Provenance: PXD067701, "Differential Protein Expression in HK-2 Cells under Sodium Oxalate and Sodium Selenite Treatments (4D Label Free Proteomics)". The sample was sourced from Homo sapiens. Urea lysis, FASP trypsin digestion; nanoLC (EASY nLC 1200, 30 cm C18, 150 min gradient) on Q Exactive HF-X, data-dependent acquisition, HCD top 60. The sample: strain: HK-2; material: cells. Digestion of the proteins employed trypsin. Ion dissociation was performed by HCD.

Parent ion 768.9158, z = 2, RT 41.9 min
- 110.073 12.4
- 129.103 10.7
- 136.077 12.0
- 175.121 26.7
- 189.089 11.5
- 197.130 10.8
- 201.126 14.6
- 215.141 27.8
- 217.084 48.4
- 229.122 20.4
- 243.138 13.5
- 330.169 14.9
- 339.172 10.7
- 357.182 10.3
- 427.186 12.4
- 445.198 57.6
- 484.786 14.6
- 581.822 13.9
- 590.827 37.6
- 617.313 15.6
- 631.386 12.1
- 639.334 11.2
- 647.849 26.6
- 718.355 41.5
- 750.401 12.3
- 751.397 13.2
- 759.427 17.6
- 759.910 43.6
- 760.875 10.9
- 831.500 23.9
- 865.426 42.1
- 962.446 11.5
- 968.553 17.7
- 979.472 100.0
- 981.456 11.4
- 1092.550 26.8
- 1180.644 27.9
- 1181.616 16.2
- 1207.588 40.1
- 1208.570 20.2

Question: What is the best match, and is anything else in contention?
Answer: EINPDHSIIETLR (high)

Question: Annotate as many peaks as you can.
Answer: immonium H = 110.073, y1 = 175.121, int. SI = 201.126, a2 = 215.141, b2 = 243.138, b3-H2O = 339.172, b3 = 357.182, y8^2 = 484.786, y10-H2O^2 = 581.822, y10^2 = 590.827, y5 = 631.386, y11-NH3^2 = 639.334, y11^2 = 647.849, p-H2O^2 = 759.910, y7 = 831.500, y10 = 1180.644

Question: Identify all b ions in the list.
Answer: b2 and b3.